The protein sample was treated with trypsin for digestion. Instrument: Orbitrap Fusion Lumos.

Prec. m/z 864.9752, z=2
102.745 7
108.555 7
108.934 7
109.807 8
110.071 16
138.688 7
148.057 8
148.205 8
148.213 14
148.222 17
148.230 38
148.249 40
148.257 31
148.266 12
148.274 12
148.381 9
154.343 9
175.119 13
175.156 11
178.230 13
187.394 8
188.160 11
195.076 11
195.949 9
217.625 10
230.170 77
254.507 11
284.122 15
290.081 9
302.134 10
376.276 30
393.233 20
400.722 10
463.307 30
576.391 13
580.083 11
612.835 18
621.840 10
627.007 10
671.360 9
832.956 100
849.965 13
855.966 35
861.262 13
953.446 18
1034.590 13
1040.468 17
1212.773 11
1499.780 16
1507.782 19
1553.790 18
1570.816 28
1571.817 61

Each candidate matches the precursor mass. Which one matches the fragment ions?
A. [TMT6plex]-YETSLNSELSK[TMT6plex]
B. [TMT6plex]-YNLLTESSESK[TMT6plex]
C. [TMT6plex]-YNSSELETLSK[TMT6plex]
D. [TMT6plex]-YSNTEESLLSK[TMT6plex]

Select D ([TMT6plex]-YSNTEESLLSK[TMT6plex]). The b and y ions that match come to 4 for A, 3 for B, 4 for C and 7 for D.

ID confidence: 0.99
Ions assigned:
- 376.276: y1
- 463.307: y2
- 576.391: y3
- 1034.590: y7
- 393.233: b1
- 953.446: b6
- 1040.468: b7
- 855.966: prec-H2O++
- 230.170: intact tag